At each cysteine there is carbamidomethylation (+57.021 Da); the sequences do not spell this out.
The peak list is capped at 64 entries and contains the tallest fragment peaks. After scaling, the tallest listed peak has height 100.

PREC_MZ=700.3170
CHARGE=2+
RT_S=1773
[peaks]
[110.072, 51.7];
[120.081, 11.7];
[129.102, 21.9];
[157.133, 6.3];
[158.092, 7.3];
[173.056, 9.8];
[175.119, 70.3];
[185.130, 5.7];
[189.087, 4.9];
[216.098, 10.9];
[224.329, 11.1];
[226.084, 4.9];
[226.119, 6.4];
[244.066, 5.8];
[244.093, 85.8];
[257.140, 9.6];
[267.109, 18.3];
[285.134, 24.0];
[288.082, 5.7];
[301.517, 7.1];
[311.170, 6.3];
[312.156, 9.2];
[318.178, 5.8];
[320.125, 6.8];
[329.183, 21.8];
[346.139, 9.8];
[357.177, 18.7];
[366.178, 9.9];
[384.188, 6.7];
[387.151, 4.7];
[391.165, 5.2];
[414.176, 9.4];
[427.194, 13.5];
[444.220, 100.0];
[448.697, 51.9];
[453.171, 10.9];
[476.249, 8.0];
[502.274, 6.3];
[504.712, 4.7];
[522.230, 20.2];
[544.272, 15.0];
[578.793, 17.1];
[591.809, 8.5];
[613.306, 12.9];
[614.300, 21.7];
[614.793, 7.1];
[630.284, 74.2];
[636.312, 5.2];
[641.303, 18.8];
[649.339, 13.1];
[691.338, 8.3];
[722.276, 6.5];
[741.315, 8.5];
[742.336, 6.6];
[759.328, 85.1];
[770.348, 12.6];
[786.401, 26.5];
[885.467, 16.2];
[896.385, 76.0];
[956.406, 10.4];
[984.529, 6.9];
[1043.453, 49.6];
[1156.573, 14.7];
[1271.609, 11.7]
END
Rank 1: GDALFHEGEPGDR
Confidence: near certain, 99%
Mods: none
Elemental formula: C59H86N18O22
Calculated mass: 1398.6164 Da
Intensity explained: 73%
Cleavages seen: 8 of 12
Source protein: Crp/Fnr family transcriptional regulator (OGH68_20050, A0ABY6I947)
Protein positions: 34-46
Protein's organism: Streptomyces peucetius
Order not shown by the fragments: G1-D2, G8-E9, P10-D12
Ions assigned: 444.220: y4, 244.093: b3, 759.328: y7, 896.385: y8, 630.284: y6, 175.119: y1, 448.697: y8²⁺, 110.072: Imm-H, 1043.453: y9, 285.134: FH internal, 329.183: a4, 522.230: y9²⁺, 641.303: b6, 357.177: b4, 267.109: HE internal, 427.194: y4-NH3, 613.306: a6, 770.348: b7, 120.081: Imm-F, 216.098: a3, 453.171: HEGE internal, 956.406: b9, 173.056: b2, 257.140: FH-CO internal, 414.176: FHE internal, 741.315: y7-H2O, 158.092: y1-NH3, 157.133: AL-CO internal, 185.130: AL internal, 226.084: b3-H2O

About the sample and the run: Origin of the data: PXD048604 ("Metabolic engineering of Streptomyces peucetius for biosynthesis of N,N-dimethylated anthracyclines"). Sample origin: Streptomyces peucetius subsp. caesius. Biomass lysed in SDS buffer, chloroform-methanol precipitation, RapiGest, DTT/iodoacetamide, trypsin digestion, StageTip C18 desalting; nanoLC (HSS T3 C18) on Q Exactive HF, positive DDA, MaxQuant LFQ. The peptides come from proteins digested with trypsin. The measurements used Q Exactive HF as the mass spectrometer and HCD for fragmentation.